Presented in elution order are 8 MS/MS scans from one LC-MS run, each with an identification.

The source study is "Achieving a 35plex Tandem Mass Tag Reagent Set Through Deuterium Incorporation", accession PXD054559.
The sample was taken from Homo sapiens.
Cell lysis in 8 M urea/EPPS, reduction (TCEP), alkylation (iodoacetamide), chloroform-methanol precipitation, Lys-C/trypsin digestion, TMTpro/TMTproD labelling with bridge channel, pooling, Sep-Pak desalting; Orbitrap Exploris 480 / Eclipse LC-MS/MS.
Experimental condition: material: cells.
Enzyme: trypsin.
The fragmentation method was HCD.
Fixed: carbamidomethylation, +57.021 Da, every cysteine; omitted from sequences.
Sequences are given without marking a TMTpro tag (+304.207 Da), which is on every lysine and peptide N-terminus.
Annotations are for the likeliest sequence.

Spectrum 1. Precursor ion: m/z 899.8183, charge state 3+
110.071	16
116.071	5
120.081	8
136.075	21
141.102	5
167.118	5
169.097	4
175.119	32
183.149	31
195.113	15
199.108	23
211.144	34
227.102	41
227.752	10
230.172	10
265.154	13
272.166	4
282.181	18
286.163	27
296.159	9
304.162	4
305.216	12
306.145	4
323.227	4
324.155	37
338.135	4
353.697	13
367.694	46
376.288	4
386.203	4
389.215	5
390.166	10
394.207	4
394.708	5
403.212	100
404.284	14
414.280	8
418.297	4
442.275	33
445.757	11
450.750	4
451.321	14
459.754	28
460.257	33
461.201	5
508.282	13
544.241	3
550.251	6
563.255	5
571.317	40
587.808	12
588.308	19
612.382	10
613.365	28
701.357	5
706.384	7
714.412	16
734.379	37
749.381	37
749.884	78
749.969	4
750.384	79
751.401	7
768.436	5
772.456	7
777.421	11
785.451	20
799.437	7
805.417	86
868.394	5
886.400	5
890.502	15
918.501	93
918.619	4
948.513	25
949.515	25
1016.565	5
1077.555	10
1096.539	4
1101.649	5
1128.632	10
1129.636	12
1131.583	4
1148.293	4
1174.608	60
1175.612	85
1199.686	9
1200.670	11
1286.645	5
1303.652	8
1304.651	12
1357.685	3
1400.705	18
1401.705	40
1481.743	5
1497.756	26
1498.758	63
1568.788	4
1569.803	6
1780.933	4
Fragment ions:
110.07	imm. H
136.08	imm. Y
141.10	internal AP-CO
167.12	internal PP-CO
169.10	internal AP
175.12	y1
183.15	internal LP-CO
195.11	internal PP
199.11	internal TP
211.14	internal LP
227.10	internal PE
282.18	internal ALP
286.16	b2++
304.16	y2
305.22	intact tag
306.15	internal PPE-H2O
324.16	internal PPE
367.69	b3++
386.20	y3-NH3
390.17	internal PEY
394.21	b4-H2O++
394.71	b4-H2O++ 13C
403.21	b4++
414.28	a1
442.28	b1
450.75	b5-H2O++
459.75	b5++
460.26	b5++ 13C
461.20	internal PEYA
508.28	b6++
550.25	internal PPEPE
571.32	b2
587.81	y10++
588.31	y10++ 13C
613.37	y5
706.38	a3
714.41	y6
734.38	b3
749.38	y13++
749.88	y13++ 13C
750.38	y13++ 13C2
777.42	a4
785.45	y7
805.42	b4
890.50	a5
918.50	b5
948.51	y8
949.52	y8 13C
1077.56	y9
1128.63	b7
1129.64	b7 13C
1174.61	y10
1175.61	y10 13C
1199.69	b8
1303.65	y11
1304.65	y11 13C
1400.71	y12
1401.71	y12 13C
1497.76	y13
1498.76	y13 13C
1568.79	y14
1569.80	y14 13C
Shortlist:
#1 HEYALPLAPPEPEYATPIVER selected as M+1 (near certain, 99%)
Calculated monoisotopic mass: 2695.4182 Da
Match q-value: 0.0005
From protein: Discoidin, CUB and LCCL domain-containing protein 1 (DCBLD1, Q8N8Z6)
Residues: 587-607
Observed mass: 2696.433 Da (M+1 peak)

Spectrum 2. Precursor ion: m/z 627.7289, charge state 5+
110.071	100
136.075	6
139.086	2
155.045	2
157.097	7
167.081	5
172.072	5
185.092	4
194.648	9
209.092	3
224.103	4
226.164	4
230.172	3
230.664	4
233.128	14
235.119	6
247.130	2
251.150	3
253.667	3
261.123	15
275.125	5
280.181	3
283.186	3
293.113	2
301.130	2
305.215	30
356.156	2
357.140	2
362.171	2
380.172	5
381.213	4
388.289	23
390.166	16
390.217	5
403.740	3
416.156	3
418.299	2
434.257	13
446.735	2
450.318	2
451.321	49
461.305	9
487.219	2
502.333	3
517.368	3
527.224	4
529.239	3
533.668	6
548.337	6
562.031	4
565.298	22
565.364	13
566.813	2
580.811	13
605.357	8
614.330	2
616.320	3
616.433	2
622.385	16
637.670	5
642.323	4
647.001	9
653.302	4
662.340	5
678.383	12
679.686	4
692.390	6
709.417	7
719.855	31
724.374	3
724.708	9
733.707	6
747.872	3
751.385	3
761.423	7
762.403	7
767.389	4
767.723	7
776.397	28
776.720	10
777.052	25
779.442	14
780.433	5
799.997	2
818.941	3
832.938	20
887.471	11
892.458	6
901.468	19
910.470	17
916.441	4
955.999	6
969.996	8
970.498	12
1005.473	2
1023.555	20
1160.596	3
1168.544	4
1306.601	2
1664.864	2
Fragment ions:
110.07	imm. H
136.08	imm. Y
157.10	internal PS-CO
167.08	internal PS-H2O
172.07	internal GN
185.09	internal PS
226.16	y1++
233.13	internal PY-CO
235.12	internal HP
247.13	internal HH-CO
251.15	internal LH
261.12	internal PY
275.13	internal HH
283.19	y2++
293.11	internal YE
301.13	internal HY
305.22	intact tag
356.16	internal PSGN
390.17	internal PYE
403.74	y5++
416.16	internal HYD
434.26	b1
451.32	y1
487.22	internal PYEP
527.22	internal HPYE
529.24	internal LHYD
548.34	y2-NH3
565.30	b2
565.36	y2
580.81	b7++
605.36	y3-NH3
622.39	y3
647.00	b13+++
662.34	b8++
678.38	b3
692.39	y4-NH3
709.42	y4
719.86	b9++
733.71	b15+++
761.42	b4-H2O
767.39	b10-H2O++
776.40	b10++
776.72	b16+++
777.05	b16+++ 13C
832.94	b11++
892.46	b5-H2O
901.47	b12++
910.47	b5
970.00	b13++
970.50	b13++ 13C
1023.56	b6
1664.86	b11
Shortlist:
#1 EMITMLHYDLLHHPYEPSGNK selected as M+1 (near certain, 99%)
Calculated monoisotopic mass: 3132.6022 Da
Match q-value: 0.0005
From protein: Cell division cycle 5-like protein (CDC5L, Q99459)
Residues: 578-598
Observed mass: 3133.608 Da (M+1 peak)

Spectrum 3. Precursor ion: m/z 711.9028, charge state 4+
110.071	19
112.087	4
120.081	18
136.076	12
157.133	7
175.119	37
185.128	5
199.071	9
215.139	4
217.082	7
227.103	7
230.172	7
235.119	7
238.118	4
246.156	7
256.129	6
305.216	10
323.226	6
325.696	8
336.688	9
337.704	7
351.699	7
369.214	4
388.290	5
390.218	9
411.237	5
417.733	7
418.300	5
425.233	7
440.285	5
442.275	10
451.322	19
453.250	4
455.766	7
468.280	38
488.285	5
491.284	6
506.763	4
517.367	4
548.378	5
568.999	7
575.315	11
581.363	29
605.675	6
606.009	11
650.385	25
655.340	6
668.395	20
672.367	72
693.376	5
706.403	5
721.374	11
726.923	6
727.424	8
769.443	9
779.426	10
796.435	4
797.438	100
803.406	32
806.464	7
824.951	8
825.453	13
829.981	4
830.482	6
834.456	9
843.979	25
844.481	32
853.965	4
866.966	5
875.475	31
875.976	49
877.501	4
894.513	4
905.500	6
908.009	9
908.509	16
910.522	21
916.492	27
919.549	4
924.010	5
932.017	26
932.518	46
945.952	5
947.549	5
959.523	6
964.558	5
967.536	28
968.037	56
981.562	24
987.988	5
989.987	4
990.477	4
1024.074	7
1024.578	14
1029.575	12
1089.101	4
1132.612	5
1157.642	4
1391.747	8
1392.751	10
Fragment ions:
110.07	imm. H
112.09	imm. R-NH3
136.08	imm. Y
157.13	internal LA-CO
175.12	y1
185.13	internal LA
199.07	internal SE-H2O
215.14	internal IT
217.08	internal SE
235.12	internal PH
238.12	internal PSA-H2O
256.13	internal PSA
305.22	intact tag
336.69	y6++
369.21	internal PSAI
440.29	a1
468.28	b1
488.29	y4
575.32	y5
581.36	b2
605.68	b13+++
606.01	b13+++ 13C
650.39	b3-H2O
655.34	y6-NH3
668.40	b3
672.37	y6
726.92	b10++
727.42	b10++ 13C
769.44	a4
779.43	b4-H2O
797.44	b4
803.41	y7
824.95	y14++
825.45	y14++ 13C
843.98	b12++
844.48	b12++ 13C
866.97	y15-NH3++
875.48	y15++
875.98	y15++ 13C
908.01	b13++
908.51	b13++ 13C
910.52	b5
916.49	y8
932.02	y16++
932.52	y16++ 13C
964.56	b14++
967.54	y17++
968.04	y17++ 13C
981.56	b6
1024.07	y18++
1024.58	y18++ 13C
1029.58	y9
1157.64	y10
1391.75	y12
1392.75	y12 13C
Shortlist:
#1 YISELAITTRPHQIIMPSAIER selected as M+1 (near certain, 99%)
Calculated monoisotopic mass: 2842.5700 Da
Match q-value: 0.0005
From protein: Ubiquitin carboxyl-terminal hydrolase 9X (USP9X, Q93008)
Residues: 1968-1989
Observed mass: 2843.582 Da (M+1 peak)

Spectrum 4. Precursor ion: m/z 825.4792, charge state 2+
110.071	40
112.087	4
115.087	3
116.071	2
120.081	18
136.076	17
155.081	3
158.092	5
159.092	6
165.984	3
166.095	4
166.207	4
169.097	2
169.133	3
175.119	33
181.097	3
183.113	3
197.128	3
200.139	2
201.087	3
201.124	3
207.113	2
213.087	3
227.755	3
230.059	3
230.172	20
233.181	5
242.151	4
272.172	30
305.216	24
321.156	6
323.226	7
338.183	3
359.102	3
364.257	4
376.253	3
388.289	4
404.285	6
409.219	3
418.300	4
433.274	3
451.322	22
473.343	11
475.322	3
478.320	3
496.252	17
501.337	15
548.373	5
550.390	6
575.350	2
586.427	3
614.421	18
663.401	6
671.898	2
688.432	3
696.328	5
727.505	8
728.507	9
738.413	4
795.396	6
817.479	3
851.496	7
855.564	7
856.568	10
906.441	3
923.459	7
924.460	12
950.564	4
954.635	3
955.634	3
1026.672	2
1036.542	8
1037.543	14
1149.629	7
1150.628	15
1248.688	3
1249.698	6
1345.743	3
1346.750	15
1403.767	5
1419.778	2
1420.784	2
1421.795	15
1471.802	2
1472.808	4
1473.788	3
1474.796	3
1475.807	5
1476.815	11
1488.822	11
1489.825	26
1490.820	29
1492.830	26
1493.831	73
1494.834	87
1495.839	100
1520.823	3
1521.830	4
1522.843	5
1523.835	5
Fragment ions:
112.09	imm. R-NH3
136.08	imm. Y
158.09	y1-NH3
175.12	y1
305.22	intact tag
321.16	y2-NH3
338.18	y2
409.22	y3
473.34	a2
496.25	y4
501.34	b2
586.43	a3
614.42	b3
696.33	y6
727.51	b4
795.40	y7
855.56	b5
906.44	y8-NH3
923.46	y8
954.64	b6
1036.54	y9
1149.63	y10
1248.69	y11
Shortlist:
#1 PVLLQVAESAYR (near certain, 99%)
Calculated monoisotopic mass: 1648.9473 Da
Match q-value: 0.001
From protein: Electrogenic aspartate/glutamate antiporter SLC25A13, mitochondrial (SLC25A13, Q9UJS0)
Residues: 320-331
Observed mass: 1648.944 Da

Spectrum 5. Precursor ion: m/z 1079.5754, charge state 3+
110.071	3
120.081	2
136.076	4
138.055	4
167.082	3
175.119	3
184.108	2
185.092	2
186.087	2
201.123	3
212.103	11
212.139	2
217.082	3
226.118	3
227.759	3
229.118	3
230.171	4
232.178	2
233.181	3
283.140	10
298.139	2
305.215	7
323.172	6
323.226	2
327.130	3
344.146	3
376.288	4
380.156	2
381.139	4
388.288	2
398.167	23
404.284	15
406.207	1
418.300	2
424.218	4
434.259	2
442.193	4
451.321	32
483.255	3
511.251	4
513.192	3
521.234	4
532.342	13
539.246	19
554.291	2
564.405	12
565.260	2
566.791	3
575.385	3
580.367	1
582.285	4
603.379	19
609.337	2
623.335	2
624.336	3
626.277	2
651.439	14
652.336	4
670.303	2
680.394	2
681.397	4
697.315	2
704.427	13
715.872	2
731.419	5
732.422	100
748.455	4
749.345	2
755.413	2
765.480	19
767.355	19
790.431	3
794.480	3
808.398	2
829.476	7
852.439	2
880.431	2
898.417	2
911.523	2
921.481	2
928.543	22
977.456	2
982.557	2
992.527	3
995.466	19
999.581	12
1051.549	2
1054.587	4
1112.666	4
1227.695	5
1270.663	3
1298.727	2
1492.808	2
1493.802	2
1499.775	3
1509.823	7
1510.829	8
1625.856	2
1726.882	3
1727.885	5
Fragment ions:
136.08	imm. Y
184.11	internal PN-CO
186.09	internal NA
201.12	internal SL
212.10	internal PN
217.08	internal TD
226.12	internal PQ
229.12	internal DI
283.14	internal PNA
298.14	internal AEP
305.22	intact tag
323.17	internal PPQ
327.13	internal DPN
344.15	internal DID
376.29	a1
398.17	internal DPNA
404.28	b1
424.22	internal PPQT
442.19	internal PQTD
451.32	y1
511.25	internal PNADL
532.34	b2
539.25	internal PPQTD
564.41	y2
575.39	a3
582.29	internal PNADLA
603.38	b3
651.44	y3
670.30	internal PQTDID
704.43	a4
732.42	b4
748.46	y4-NH3
755.41	y11++
765.48	y4
829.48	b5
911.52	y5-NH3
928.54	y5
982.56	y6-NH3
999.58	y6
1054.59	b7
1112.67	y7
1227.70	y8
1270.66	b9
1298.73	y9
1492.81	y11-NH3
1493.80	y11-NH3 13C
1509.82	y11
1510.83	y11 13C
1726.88	b13
1727.89	b13 13C
Shortlist:
#1 VQAEPPQTDIDLDPNADLAYNSLK selected as M+1 (near certain, 99%)
Calculated monoisotopic mass: 3234.6905 Da
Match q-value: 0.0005
From protein: Unconventional myosin-Vb (MYO5B, Q9ULV0)
Residues: 1178-1201
Observed mass: 3235.704 Da (M+1 peak)

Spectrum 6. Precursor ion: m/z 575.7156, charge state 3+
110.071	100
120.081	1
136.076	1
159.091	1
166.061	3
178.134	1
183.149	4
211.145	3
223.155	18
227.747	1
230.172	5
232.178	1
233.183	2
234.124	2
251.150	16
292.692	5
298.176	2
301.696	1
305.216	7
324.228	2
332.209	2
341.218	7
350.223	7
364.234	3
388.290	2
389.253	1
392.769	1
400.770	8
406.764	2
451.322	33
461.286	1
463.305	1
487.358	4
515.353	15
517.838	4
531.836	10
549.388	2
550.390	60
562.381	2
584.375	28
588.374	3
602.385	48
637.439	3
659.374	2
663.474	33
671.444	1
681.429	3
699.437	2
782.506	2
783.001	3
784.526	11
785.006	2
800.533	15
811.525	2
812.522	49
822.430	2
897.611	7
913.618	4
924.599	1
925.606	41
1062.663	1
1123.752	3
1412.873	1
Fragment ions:
110.07	imm. H
183.15	internal PI-CO
211.15	internal PI
223.16	internal LH-CO
251.15	internal LH
298.18	internal LSP
305.22	intact tag
324.23	internal PIL
364.23	internal ILH
400.77	y4++
451.32	y1
461.29	internal PILH
463.31	internal LHIV
487.36	a2
515.35	b2
531.84	b7++
550.39	y2
562.38	y7++
584.38	b3-H2O
588.37	b8++
602.39	b3
663.47	y3
671.44	a4
681.43	b4-H2O
699.44	b4
784.53	a5
800.53	y4
812.52	b5
897.61	a6
913.62	y5
925.61	b6
1062.66	b7
1123.75	y7
Shortlist:
#1 PLSPILHIVK (near certain, 99%)
Calculated monoisotopic mass: 1724.1210 Da
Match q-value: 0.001
From protein: Protein transport protein Sec24B (SEC24B, O95487)
Residues: 1222-1231
Observed mass: 1724.125 Da

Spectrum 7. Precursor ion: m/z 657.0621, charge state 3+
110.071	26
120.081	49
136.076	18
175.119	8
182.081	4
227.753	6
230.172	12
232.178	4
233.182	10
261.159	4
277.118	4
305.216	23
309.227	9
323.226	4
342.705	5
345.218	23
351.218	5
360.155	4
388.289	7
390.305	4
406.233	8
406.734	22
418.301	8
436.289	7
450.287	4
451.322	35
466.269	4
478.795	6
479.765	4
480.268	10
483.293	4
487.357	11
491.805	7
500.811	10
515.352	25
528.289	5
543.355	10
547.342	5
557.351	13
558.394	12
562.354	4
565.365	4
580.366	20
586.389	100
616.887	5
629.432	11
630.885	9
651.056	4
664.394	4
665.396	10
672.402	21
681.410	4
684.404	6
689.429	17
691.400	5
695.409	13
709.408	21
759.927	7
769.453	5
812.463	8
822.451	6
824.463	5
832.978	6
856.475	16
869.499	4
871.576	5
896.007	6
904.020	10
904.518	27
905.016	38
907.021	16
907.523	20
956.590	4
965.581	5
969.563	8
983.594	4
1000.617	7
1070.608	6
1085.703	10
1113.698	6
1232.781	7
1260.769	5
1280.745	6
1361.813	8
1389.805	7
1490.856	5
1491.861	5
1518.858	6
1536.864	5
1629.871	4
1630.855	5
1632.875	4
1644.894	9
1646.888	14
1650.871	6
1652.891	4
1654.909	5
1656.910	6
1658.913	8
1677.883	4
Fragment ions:
120.08	imm. F
305.22	intact tag
345.22	b3++
390.31	a1
418.30	b1
450.29	b5++
451.32	y1
491.81	b6-H2O++
500.81	b6++
557.35	b7++
562.35	y2-H2O
580.37	y2
630.89	b8++
651.06	prec-H2O+++
672.40	b3-NH3
689.43	b3
691.40	y3-H2O
695.41	b9++
709.41	y3
759.93	b10++
769.45	b4-NH3
856.48	y4
969.56	y5
983.59	b6-NH3
1000.62	b6
1070.61	y6
1085.70	a7
1113.70	b7
1232.78	a8
1260.77	b8
1280.75	y8
1361.81	a9
1389.81	b9
1490.86	a10
1491.86	a10 13C
1518.86	b10
Shortlist:
#1 IRDPLTLFEEK (near certain, 99%)
Calculated monoisotopic mass: 1968.1541 Da
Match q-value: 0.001
From protein: Glutamate--cysteine ligase catalytic subunit (GCLC, P48506)
Residues: 376-386
Observed mass: 1968.164 Da

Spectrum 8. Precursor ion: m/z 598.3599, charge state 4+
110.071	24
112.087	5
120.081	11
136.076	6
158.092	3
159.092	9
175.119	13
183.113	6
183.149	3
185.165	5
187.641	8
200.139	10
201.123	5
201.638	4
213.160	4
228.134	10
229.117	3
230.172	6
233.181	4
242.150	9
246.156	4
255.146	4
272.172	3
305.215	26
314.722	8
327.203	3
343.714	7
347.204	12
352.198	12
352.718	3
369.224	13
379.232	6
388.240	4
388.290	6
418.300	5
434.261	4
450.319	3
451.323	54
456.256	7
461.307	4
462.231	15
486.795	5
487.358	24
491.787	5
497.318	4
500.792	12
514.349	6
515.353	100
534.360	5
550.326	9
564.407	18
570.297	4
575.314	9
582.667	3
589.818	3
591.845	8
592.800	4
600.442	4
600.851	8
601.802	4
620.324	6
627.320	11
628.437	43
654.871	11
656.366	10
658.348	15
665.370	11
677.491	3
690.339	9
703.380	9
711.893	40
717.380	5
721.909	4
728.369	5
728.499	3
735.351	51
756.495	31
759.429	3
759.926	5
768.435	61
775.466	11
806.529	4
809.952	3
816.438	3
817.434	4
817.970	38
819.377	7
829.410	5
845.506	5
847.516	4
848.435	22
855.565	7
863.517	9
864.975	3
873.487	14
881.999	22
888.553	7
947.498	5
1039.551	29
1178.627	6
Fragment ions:
112.09	imm. R-NH3
158.09	y1-NH3
175.12	y1
185.17	internal VI-CO
200.14	internal QV-CO
213.16	internal VI
228.13	internal QV
242.15	internal LQ
255.15	y2-NH3
272.17	y2
305.22	intact tag
327.20	internal VIN
352.20	y3-NH3
369.22	y3
456.26	y4
487.36	a2
497.32	internal INIR
515.35	b2
570.30	y5
589.82	y11-NH3++
600.44	a3
627.32	y6
628.44	b3
654.87	y12++
703.38	y13-NH3++
711.89	y13++
728.37	y7
728.50	a4
756.50	b4
759.43	y14-H2O++
759.93	y14-NH3++
768.44	y14++
817.97	y15++
829.41	y8
855.57	b5
873.49	y16-NH3++
882.00	y16++
1039.55	y10
1178.63	y11-NH3
Shortlist:
#1 PILQVINIRPITTGNSPPR (near certain, 99%)
Calculated monoisotopic mass: 2389.4130 Da
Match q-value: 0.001
From protein: Replication protein A 70 kDa DNA-binding subunit (RPA1, P27694)
Residues: 23-41
Observed mass: 2389.410 Da